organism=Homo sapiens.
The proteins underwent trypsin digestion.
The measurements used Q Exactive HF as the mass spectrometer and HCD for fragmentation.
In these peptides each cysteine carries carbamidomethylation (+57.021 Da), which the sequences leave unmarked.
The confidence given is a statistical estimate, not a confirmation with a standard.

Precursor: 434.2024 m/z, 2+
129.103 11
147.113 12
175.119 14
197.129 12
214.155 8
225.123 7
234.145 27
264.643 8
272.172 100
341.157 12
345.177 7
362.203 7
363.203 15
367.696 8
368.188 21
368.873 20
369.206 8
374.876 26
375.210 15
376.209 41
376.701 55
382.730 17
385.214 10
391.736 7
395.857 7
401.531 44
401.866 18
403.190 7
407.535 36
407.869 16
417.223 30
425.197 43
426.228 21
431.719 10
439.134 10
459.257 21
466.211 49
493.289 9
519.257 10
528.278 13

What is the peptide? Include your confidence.
  QLS[+79.9663]PQSK - almost certain

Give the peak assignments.
147.11 is y(1); 234.15 is y(2); 362.20 is y(3); 459.26 is y(4); 129.10 is y(1)-H2O; 345.18 is y(3)-NH3; 528.28 is y(5)-H3PO4; 264.64 is y(5)-H3PO4²⁺; 225.12 is b(2)-NH3; 214.16 is a(2); 385.21 is precursor-H3PO4²⁺; 425.20 is precursor-H2O²⁺

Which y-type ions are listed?
y1, y2, y3 and y4.

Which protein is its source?
Zinc finger CCCH domain-containing protein 18 (ZC3H18, Q86VM9), residues 891 to 897.